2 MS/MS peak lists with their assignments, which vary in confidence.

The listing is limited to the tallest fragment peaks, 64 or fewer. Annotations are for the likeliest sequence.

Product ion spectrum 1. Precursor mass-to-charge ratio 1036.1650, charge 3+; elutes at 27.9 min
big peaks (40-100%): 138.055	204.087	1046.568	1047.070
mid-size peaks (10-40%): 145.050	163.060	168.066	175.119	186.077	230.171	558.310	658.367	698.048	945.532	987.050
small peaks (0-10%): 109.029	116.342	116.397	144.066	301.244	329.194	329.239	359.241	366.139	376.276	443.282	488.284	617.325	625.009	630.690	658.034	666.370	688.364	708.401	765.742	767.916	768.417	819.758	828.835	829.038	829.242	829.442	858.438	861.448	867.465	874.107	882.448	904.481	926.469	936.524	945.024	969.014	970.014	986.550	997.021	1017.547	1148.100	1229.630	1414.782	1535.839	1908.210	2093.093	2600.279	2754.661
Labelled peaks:
138.06	HexNAc fragment
144.07	HexNAc fragment
168.07	HexNAc-2H2O
175.12	y1+
186.08	HexNAc-H2O
204.09	HexNAc
230.17	intact tag
301.24	a1+
329.24	b1+
359.24	y3+
366.14	HexHexNAc
443.28	b2+
488.28	y4+
558.31	b3+
617.33	y5+
688.36	y6+
698.05	Y1+++
765.74	Y2+++
819.76	Y3+++
945.02	Y0++
945.53	Y0++ isotope
1046.57	Y1++
1047.07	Y1++ isotope
1148.10	Y2++
Possible sequences:
  (tmt)-VNDN(HexNAc2Hex5)K(tmt)TAAEEALR as its M+1 isotope - 0.90
Modifications: a TMT 6/10/11-plex tag on the N-terminus, an N-glycan of composition HexNAc2Hex5 on N4 and a TMT 6/10/11-plex tag on K5; Formula: C120[13C]8H215N23[15N]2O62; Calculated mass: 3104.4649 Da; Matched intensity: 71%; Protein match: Laminin subunit gamma-1 (Lamc1, P02468)

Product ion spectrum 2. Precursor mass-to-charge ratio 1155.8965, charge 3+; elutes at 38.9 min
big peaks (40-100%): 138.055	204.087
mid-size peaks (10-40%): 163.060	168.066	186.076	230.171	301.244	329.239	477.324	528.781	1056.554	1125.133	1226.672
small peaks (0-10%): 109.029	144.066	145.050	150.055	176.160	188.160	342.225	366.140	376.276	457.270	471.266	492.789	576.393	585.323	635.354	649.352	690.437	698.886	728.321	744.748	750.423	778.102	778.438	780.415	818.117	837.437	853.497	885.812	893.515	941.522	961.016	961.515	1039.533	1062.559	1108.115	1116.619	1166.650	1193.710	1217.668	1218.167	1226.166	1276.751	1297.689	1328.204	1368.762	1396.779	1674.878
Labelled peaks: no assignments
Possible sequences: no peptide assigned

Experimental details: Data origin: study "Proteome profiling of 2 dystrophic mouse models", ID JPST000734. Sample organism: Mus musculus. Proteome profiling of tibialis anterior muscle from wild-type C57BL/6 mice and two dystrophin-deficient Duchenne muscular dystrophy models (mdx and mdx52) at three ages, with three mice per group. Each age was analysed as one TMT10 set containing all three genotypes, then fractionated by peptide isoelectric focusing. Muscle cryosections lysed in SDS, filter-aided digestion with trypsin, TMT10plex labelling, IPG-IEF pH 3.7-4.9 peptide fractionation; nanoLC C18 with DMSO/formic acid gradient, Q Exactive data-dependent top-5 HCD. Sample conditions: strain: C57BL/6 background; material: tibialis anterior muscle; health: mixed: healthy and Duchenne muscular dystrophy models; time: 16 weeks of age; multiplexed genotypes: wild type, mdx, mdx52 (3 mice each); fraction: IEF fraction 61. Protein cleavage by trypsin. The instrument was Q Exactive, and the fragmentation method was HCD.